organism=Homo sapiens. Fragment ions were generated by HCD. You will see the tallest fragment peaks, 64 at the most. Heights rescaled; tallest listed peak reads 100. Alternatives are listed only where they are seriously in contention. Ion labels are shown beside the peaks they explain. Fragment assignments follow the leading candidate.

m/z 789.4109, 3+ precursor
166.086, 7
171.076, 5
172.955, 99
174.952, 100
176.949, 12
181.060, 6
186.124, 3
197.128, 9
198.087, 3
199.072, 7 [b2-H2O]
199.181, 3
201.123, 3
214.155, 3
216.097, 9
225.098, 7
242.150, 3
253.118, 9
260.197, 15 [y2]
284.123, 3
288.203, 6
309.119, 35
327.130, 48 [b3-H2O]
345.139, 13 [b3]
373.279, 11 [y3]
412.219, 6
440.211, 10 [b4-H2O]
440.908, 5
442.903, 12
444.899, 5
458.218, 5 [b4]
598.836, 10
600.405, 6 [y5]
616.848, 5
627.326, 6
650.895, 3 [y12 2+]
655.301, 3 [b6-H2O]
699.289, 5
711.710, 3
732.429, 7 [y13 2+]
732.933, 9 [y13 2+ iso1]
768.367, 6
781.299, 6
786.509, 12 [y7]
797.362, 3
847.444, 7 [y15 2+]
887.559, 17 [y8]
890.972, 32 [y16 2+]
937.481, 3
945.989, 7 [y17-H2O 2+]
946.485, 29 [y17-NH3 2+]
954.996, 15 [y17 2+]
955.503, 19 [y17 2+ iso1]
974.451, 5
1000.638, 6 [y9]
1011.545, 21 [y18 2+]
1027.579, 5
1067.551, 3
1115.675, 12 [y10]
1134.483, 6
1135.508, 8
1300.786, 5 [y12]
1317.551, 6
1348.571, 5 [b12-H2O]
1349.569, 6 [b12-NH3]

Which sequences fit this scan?
ESQIQSDDYGKDLTSVNILLK
P(correct): 99%

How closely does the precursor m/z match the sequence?
The deviation from the calculated m/z of 789.4077 is +4.0 ppm.

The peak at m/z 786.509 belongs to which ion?
The ion observed at m/z 786.509 is y7. It represents the last 7 residues (SVNILLK), charge 1+.

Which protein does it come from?
Spectrin beta chain, non-erythrocytic 1 (SPTBN1, Q01082), residues 1400 to 1420.